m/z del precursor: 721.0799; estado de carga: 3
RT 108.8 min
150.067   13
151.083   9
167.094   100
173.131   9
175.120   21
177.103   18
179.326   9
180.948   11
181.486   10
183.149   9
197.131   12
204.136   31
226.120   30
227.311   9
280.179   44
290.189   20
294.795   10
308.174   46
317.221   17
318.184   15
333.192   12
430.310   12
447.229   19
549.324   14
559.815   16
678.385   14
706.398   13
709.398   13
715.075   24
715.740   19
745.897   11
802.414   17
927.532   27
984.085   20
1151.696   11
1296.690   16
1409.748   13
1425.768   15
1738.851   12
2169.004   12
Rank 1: H[+57.0215]LQLAIRNDEELNKLLGK [unlikely, 35%] or [+57.0215]-HLQLAIRNDEELNKLLGK [unlikely, 5%]
The fragments leave the site open.
Assignments (top candidate): a1+ at 167.09, y2+ at 204.14, a2+ at 280.18, b2+ at 308.17, y3+ at 317.22, y4+ at 430.31, b4+ at 549.32, b9++ at 559.82, y12-NH3++ at 706.40, precursor-H2O+++ at 715.08, b13++ at 802.41, y16++ at 927.53, y17++ at 984.09

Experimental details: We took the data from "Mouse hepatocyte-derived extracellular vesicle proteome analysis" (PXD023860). The sample derives from Mus musculus. The sample: strain: AML12; material: extracellular vesicles from hepatocyte conditioned medium; genotype: wild type; medium: serum-free medium; time: 48 h conditioning; extract: ultracentrifugation EV pellet. Enzymatic digestion was performed using trypsin. MS/MS acquired on Q Exactive.